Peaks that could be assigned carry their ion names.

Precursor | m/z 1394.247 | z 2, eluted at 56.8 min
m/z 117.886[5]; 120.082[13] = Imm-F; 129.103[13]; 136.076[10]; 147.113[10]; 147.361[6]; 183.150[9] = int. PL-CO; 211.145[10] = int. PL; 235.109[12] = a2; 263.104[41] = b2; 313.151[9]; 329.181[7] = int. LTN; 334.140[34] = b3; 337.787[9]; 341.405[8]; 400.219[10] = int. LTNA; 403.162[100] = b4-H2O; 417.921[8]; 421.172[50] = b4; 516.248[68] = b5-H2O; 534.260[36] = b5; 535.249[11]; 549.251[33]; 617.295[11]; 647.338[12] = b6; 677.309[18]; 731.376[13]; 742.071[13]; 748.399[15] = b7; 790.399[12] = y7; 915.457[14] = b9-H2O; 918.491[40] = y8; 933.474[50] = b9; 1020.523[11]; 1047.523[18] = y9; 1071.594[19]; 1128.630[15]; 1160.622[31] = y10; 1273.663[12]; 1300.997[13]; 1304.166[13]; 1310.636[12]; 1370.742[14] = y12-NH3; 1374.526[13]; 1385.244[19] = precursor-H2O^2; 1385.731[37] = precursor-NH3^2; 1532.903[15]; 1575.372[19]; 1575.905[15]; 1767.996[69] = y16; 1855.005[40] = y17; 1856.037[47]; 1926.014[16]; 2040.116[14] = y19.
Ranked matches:
* DFASILTNASPLAVNLLEKMLVLDAE 90%
Modified residues: none
Formula: C125H207N29O40S
Theoretical neutral mass: 2786.4776 Da
Matched intensity: 66%
Cleavages seen: 12 of 25
From protein: Mitogen-activated protein kinase 12 (MAPK12, P53778)
Taxon: Homo sapiens
Precursor neutral mass: 2786.479 Da

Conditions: Species of origin: Homo sapiens. The spectra were recorded with HCD fragmentation.